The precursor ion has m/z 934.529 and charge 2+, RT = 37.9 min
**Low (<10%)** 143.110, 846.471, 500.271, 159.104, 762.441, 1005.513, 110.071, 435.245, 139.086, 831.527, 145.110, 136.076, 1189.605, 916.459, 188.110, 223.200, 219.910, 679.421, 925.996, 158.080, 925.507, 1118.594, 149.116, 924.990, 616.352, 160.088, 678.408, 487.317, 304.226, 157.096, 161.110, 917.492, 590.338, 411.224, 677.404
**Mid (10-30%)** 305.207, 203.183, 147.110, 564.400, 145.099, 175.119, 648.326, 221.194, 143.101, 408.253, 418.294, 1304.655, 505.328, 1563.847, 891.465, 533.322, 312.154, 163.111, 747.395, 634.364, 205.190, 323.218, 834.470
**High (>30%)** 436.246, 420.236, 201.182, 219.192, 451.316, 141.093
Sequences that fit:
- [iTRAQ8plex]-DITQENLADIK[iTRAQ8plex] 99%
Modifications: an iTRAQ 8-plex tag on the N-terminus and an iTRAQ 8-plex tag on K11 | Monoisotopic mass: 1867.0512 Da | Share of listed intensity explained: 24% | Bond coverage: 9 of 10 | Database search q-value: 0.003 | Organism: Penaeus vannamei | Observed mass: 1867.043 Da
Assigned peaks:
| m/z | ion |
|---|---|
| 420.236 | b1 |
| 451.316 | y1 |
| 505.328 | a2 |
| 533.322 | b2 |
| 564.400 | y2 |
| 616.352 | b3-H2O |
| 634.364 | b3 |
| 679.421 | y3 |
| 891.465 | b5 |
| 925.507 | prec-H2O 2+ |
| 925.996 | prec-NH3 2+ |
| 1005.513 | b6 |
| 1118.594 | b7 |
| 1304.655 | b9 |

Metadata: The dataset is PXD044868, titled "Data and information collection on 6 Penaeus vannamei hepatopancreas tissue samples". The sample analysed here came from Penaeus vannamei. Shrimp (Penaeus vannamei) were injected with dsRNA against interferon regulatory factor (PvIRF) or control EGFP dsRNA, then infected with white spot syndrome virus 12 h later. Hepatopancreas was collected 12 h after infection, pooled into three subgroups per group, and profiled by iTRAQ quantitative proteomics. Recorded for this sample: material: hepatopancreas; treatment: white spot syndrome virus infection; time: 12 h post infection. Cleaved with trypsin. Acquired on Q Exactive HF.